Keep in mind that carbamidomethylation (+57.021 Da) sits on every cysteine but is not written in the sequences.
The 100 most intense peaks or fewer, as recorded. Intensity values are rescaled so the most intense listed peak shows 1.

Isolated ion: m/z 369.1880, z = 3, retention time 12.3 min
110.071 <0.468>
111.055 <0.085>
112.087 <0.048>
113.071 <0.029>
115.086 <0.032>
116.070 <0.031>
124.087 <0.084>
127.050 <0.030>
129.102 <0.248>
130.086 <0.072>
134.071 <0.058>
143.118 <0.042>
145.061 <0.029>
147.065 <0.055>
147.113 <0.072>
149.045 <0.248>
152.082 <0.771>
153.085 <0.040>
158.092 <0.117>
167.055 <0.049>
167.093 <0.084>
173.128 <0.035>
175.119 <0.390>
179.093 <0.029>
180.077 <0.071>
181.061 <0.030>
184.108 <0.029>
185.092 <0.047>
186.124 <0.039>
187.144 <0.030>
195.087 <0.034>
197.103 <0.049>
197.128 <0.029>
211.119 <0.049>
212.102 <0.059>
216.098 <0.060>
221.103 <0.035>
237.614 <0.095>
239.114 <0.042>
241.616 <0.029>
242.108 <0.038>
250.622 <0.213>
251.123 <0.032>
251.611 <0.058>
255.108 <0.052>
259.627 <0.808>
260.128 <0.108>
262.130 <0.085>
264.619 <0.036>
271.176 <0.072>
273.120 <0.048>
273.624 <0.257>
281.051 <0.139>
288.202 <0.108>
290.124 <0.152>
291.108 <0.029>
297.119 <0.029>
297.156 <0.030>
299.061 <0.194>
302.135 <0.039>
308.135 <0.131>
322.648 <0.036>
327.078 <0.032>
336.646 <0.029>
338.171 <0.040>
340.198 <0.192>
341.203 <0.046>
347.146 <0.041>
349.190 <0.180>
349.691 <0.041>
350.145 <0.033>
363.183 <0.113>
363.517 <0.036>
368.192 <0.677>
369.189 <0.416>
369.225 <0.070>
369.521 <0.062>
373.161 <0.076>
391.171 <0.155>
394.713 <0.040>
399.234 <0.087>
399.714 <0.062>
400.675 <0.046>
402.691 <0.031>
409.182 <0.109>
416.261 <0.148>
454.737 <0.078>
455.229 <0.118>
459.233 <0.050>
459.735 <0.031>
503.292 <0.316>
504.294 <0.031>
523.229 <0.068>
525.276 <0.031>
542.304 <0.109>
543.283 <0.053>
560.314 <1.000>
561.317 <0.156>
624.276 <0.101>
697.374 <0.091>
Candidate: [+42.0106]-HQTHGSQLR, probability 0.99
Modified residues: acetylation on the N-terminus
Formula: C45H72N18O15
Calculated mass: 1104.5425 Da
Error: -0.3 ppm
Matched intensity: 57%
Organism: Homo sapiens
Precursor neutral mass: 1104.542 Da
Peak annotations: 110.071 (immonium H), 112.087 (immonium R-NH3), 127.050 (int GS-H2O), 145.061 (int GS), 152.082 (a1), 153.085 (a1 13C), 158.092 (y1-NH3), 167.093 (int HG-CO), 175.119 (y1), 180.077 (b1), 195.087 (int HG), 211.119 (int TH-CO), 216.098 (int SQ), 221.103 (int TH-H2O), 239.114 (int TH), 255.108 (int GSQ-H2O), 264.619 (b4-H2O²⁺), 271.176 (y2-NH3), 273.120 (int GSQ), 273.624 (b4²⁺), 288.202 (y2), 290.124 (b2-H2O), 291.108 (b2-NH3), 302.135 (b5²⁺), 308.135 (b2), 336.646 (b6-H2O²⁺), 349.190 (y6²⁺), 349.691 (y6²⁺ 13C), 363.183 (precursor-H2O³⁺), 363.517 (precursor-H2O³⁺ 13C), 369.189 (precursor³⁺), 369.521 (precursor³⁺ 13C), 391.171 (b3-H2O), 399.234 (y3-NH3), 399.714 (y7²⁺), 400.675 (b7-H2O²⁺), 409.182 (b3), 416.261 (y3), 454.737 (y8-H2O²⁺), 455.229 (y8-NH3²⁺), 503.292 (y4), 504.294 (y4 13C), 542.304 (y5-H2O), 543.283 (y5-NH3), 560.314 (y5), 561.317 (y5 13C), 697.374 (y6)

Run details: The biological material was derived from Homo sapiens. Recorded for this sample: clinical group: histologically normal; time: adult; material: urinary bladder; extract: SDS-PAGE gel protein fractionation; method: gel fractionation, LTQ Orbitrap Elite; fraction: 09. Digest: trypsin. Note that fragmentation was by HCD.